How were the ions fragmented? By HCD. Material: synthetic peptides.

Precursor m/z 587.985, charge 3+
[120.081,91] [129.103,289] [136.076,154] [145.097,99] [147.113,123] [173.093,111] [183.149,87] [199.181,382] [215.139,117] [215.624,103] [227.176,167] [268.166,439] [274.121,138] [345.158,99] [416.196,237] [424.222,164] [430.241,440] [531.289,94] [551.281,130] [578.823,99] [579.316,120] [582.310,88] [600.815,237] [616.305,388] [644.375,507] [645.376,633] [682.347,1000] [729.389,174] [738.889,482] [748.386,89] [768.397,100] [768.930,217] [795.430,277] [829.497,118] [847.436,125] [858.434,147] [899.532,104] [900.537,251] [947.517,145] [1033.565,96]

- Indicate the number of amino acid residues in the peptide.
  16 residues long.

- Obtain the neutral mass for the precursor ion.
  Result 1760.933 Da; calc: (m/z − 1.00728) × 3.

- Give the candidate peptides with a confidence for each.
  ATLIYVDKEIGEPGTR
Estimated probability: 99%

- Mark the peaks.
  682.35: y12++
738.89: y13++
430.24: y4
268.17: b3-H2O
616.31: y6
199.18: int(LI-CO)
795.43: y14++
600.82: y11++
729.39: y7
227.18: int(LI)
136.08: Imm-Y
858.43: y8
551.28: y10++
215.14: int(TL)
173.09: b2
215.62: y4++
145.10: a2
1033.57: b9
582.31: p-NH3+++

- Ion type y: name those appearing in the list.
  y4, y6, y7, y8, y10, y11, y12, y13 and y14.

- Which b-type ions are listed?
  b2 and b9.

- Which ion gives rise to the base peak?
  m/z 682.347 represents y12++, namely the last 12 residues (YVDKEIGEPGTR), charge 2+.

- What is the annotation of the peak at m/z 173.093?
  The signal at m/z 173.093 corresponds to b2, namely the first 2 residues (AT), charge 1+.